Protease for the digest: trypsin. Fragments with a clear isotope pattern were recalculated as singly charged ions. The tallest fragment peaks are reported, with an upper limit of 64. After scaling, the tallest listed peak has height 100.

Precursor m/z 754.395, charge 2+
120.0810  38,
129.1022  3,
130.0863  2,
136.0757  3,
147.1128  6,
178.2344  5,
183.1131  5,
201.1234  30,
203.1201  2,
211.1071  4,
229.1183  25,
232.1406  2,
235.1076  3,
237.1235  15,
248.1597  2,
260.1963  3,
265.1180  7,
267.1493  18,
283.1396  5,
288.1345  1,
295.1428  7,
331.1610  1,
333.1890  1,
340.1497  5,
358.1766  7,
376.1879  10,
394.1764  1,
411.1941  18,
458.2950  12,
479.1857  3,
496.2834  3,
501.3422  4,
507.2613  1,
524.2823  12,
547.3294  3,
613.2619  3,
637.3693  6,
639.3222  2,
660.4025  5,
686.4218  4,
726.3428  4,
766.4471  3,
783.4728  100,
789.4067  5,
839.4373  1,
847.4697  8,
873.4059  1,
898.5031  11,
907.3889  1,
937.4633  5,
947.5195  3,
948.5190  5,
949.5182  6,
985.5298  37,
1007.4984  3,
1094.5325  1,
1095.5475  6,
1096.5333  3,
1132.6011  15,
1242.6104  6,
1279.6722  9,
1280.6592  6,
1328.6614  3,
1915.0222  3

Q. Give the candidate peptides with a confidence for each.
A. EVFFSDPGQQIIK
Confidence in the match: 0.99

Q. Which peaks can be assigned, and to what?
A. 147.1128 y1 | 260.1963 y2 | 501.3422 y4 | 686.4218 y6 | 783.4728 y7 | 898.5031 y8 | 985.5298 y9 | 1132.6011 y10 | 1279.6722 y11 | 229.1183 b2 | 376.1879 b3 | 129.1022 y1-H2O | 130.0863 y1-NH3 | 766.4471 y7-NH3 | 211.1071 b2-H2O | 358.1766 b3-H2O | 201.1234 a2 | 235.1076 internal-FS | 267.1493 internal-FF-CO | 283.1396 internal-PGQ | 295.1428 internal-FF | 524.2823 internal-PGQQI | 637.3693 internal-PGQQII | 120.0810 F immonium

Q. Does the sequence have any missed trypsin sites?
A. Zero missed sites.